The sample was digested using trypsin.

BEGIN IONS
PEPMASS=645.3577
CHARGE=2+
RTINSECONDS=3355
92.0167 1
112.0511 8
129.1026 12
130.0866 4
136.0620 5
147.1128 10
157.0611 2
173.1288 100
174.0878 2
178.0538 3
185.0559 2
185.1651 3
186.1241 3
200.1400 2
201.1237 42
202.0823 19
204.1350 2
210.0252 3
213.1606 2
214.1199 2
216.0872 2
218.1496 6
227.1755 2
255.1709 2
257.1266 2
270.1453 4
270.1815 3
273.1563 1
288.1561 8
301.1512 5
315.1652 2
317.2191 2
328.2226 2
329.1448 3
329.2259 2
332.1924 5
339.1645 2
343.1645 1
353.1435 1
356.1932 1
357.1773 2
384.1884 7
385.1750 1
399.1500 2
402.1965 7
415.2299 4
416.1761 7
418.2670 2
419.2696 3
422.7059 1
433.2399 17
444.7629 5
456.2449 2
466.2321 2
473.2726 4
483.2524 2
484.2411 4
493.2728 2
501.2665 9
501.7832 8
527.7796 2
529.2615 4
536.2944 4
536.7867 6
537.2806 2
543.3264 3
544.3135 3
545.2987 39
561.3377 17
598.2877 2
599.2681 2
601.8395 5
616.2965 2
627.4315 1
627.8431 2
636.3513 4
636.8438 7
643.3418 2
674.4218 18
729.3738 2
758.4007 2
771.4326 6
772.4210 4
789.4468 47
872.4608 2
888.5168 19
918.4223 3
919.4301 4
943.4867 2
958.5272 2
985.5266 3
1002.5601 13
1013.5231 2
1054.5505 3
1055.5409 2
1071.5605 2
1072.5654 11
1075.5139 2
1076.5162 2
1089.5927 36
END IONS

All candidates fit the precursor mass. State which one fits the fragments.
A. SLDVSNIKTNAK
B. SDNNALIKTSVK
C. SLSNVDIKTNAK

Answer: C
The b and y ion matches total 15 for A, 2 for B and 23 for C.

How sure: 0.99
Annotation:
mz,ion
147.1128,y1
218.1496,y2
332.1924,y3
433.2399,y4
561.3377,y5
674.4218,y6
789.4468,y7
888.5168,y8
444.7629,y8²⁺
1002.5601,y9
501.7832,y9²⁺
1089.5927,y10
545.2987,y10²⁺
601.8395,y11²⁺
201.1237,b2
288.1561,b3
402.1965,b4
501.2665,b5
616.2965,b6
729.3738,b7
958.5272,b9
1072.5654,b10
536.7867,b10²⁺
129.1026,y1-H2O
130.0866,y1-NH3
200.1400,y2-H2O
315.1652,y3-NH3
415.2299,y4-H2O
543.3264,y5-H2O
544.3135,y5-NH3
771.4326,y7-H2O
772.4210,y7-NH3
985.5266,y9-NH3
493.2728,y9-NH3²⁺
536.2944,y10-H2O²⁺
270.1453,b3-H2O
384.1884,b4-H2O
385.1750,b4-NH3
483.2524,b5-H2O
484.2411,b5-NH3
598.2877,b6-H2O
599.2681,b6-NH3
1054.5505,b10-H2O
1055.5409,b10-NH3
527.7796,b10-H2O²⁺
173.1288,a2
473.2726,a5
636.3513,p-H2O²⁺
636.8438,p-NH3²⁺
174.0878,int. SN-CO
186.1241,int. NV-CO
202.0823,int. SN
214.1199,int. NV
301.1512,int. SNV
329.1448,int. NVD
416.1761,int. SNVD